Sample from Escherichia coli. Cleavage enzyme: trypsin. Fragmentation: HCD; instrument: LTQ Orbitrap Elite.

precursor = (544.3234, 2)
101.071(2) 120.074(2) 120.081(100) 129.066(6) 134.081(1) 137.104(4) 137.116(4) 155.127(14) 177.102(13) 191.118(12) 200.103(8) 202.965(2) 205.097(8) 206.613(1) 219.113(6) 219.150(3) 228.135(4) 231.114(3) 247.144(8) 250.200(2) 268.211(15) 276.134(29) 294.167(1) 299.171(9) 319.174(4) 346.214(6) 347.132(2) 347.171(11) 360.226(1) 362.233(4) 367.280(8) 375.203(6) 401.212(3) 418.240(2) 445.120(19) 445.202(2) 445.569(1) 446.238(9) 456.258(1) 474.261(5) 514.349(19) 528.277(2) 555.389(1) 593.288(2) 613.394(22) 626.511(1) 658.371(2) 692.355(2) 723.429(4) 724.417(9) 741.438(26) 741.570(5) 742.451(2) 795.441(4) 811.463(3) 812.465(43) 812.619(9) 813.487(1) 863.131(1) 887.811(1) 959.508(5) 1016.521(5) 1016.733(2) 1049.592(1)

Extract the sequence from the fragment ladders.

Given a precursor m/z of 544.3234 and a charge of 2+, the neutral mass equals 1086.632 Da.

Starting from water plus a proton (19.018), the y series reads from the C-terminus:
y1 155.127: +136.109 = K(+8.01)
y2 268.211: +113.084 = L/I
y3 367.280: +99.069 = V
y4 514.349: +147.069 = F
From the last y ion to the intact peptide (MH+): 573.29 = a stretch of undetermined residues

b ladder, read from the N-terminal end, beginning with a proton (1.007):
b? 129.066: +128.059 = maybe Q, or A + G; order not shown
b? 276.134: +147.068 = F
b? 347.171: +71.037 = A

The complement of y 514.349 lies 227.13 from b 347.171: maybe A + R, or L/I + N, or Q + V; order not shown

Combined: (128.059 Da)FA(227.13 Da)FVLK[Label:13C(6)15N(2)]. These steps give only the mass of each gap. I and L are not distinguished.

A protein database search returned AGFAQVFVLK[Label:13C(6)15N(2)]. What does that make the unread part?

AG weighs 128.059, for the gap of 128.059.
QV weighs 227.127, for the gap of 227.13.
The whole peptide comes to 1086.632 Da, against 1086.632 measured.

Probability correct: 0.99
Matched peaks: 155.127 = y1, 268.211 = y2, 367.280 = y3, 514.349 = y4, 129.066 = b2, 276.134 = b3, 347.171 = b4, 137.116 = y1-H2O, 250.200 = y2-H2O, 101.071 = a2, 319.174 = a4, 177.102 = internal-GF-CO, 191.118 = internal-FA-CO, 200.103 = internal-AQ, 205.097 = internal-GF, 219.113 = internal-FA, 219.150 = internal-VF-CO, 228.135 = internal-QV, 247.144 = internal-VF, 299.171 = internal-AQV, 346.214 = internal-VFV, 360.226 = internal-FVL, 375.203 = internal-QVF, 446.238 = internal-FAQV, 120.081 = F immonium